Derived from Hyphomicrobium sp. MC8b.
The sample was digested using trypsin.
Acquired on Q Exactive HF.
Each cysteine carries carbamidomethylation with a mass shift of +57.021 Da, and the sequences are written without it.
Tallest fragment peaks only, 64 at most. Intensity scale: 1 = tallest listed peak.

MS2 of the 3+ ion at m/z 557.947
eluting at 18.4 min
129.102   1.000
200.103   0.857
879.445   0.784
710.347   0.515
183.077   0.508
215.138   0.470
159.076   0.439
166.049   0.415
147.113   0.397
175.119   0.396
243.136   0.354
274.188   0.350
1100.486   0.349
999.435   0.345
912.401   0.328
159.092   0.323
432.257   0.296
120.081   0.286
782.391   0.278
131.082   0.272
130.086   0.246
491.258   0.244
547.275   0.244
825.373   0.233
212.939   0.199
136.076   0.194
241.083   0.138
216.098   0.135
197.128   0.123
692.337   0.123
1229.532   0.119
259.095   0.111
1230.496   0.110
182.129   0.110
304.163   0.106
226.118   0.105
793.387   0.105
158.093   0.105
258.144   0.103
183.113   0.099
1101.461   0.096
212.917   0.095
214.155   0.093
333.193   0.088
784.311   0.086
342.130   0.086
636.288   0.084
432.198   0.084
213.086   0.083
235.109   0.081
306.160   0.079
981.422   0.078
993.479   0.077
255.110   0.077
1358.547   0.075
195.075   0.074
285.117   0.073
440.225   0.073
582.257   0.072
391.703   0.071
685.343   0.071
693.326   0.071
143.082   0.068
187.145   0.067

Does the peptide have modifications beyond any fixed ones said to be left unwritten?
No modification to report.

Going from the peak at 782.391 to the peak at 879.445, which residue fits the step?
Gap of 97.054 observed, consistent with residue mass 97.053 for proline (P).

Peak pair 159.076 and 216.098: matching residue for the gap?
The peaks are 57.022 apart, matching glycine (G) with residue mass 57.021.

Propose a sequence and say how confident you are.
TGGSTFKNPPGHSAWK (99%)

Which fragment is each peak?
129.102 = y1-H2O, 879.445 = y8, 159.076 = b2, 147.113 = y1, 159.092 = imm. W, 120.081 = imm. F, 782.391 = y7, 131.082 = a2, 130.086 = y1-NH3, 491.258 = y4, 216.098 = b3, 793.387 = b8, 333.193 = y2, 636.288 = internal PGHSAW, 993.479 = y9, 285.117 = b4-H2O, 440.225 = y8++, 391.703 = y7++, 685.343 = y6
Looks chimeric with: AQIEETSSDYDREK (3+, m/z 557.59): 200.103 = b2, 432.257 = y3, 710.347 = y5, 825.373 = y6, 912.401 = y7, 999.435 = y8, 1100.486 = y9, 1229.532 = y10